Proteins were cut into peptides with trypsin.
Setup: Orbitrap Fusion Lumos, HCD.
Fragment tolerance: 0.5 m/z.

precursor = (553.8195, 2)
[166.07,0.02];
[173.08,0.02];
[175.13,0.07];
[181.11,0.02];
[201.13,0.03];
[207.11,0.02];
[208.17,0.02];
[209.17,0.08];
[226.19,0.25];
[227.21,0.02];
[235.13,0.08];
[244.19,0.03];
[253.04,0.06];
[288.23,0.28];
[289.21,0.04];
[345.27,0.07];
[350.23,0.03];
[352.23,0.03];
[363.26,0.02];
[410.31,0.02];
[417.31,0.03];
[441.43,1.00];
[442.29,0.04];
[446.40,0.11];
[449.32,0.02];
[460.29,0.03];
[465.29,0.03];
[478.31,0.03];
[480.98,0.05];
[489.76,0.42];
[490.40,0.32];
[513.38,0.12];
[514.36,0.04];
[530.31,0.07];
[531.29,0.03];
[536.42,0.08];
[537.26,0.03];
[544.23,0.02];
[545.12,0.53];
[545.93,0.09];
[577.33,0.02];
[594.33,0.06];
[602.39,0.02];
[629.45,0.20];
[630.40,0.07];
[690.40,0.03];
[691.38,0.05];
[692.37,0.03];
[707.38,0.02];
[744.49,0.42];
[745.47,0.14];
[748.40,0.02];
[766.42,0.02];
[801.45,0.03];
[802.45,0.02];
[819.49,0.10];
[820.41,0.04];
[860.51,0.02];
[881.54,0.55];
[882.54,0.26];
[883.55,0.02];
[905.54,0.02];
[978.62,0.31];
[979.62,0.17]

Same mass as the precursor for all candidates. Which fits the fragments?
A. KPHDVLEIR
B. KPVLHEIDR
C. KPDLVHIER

A = KPHDVLEIR. Match counts for b and y ions: 18 for A, 8 for B and 11 for C.

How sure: 0.99
Peak labels: 175.13: y1 | 208.17: b2-H2O | 209.17: b2-NH3 | 226.19: b2 | 288.23: y2 | 345.27: b3-H2O | 363.26: b3 | 417.31: y3 | 441.43: y7++ | 460.29: b4-H2O | 478.31: b4 | 489.76: y8++ | 513.38: y4-NH3 | 514.36: y4-NH3 iso1 | 530.31: y4 | 531.29: y4 iso1 | 545.12: prec-H2O++ | 577.33: b5 | 629.45: y5 | 630.40: y5 iso1 | 690.40: b6 | 744.49: y6 | 745.47: y6 iso1 | 801.45: b7-H2O | 819.49: b7 | 820.41: b7 iso1 | 881.54: y7 | 882.54: y7 iso1 | 978.62: y8 | 979.62: y8 iso1